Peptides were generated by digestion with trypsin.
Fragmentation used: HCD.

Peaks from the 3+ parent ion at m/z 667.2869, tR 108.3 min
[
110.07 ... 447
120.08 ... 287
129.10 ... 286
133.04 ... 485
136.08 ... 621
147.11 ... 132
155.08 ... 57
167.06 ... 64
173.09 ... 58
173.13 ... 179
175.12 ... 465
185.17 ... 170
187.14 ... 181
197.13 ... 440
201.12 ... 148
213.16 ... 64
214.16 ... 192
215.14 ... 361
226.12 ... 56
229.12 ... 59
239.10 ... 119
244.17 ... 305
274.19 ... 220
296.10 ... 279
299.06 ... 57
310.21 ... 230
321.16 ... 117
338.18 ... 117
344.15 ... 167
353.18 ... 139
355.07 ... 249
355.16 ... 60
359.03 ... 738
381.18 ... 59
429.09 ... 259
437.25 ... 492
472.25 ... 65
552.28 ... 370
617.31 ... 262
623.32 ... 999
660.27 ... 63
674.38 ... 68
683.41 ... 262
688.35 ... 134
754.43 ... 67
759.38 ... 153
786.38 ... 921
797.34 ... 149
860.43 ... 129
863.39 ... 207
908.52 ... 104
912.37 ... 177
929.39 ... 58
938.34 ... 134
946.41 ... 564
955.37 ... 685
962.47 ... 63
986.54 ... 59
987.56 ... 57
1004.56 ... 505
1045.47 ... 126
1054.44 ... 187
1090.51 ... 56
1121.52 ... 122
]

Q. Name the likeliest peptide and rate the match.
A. (carb)-DHMREAGDVC(cam)YADVYR [near certain]

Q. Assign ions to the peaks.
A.
- 175.12: y1
- 338.18: y2
- 437.25: y3
- 552.28: y4
- 623.32: y5
- 786.38: y6
- 946.41: y7
- 1045.47: y8
- 296.10: b2
- 955.37: b8
- 1054.44: b9
- 321.16: y2-NH3
- 929.39: y7-NH3
- 938.34: b8-NH3
- 110.07: imm. H
- 133.04: imm. C(cam)
- 136.08: imm. Y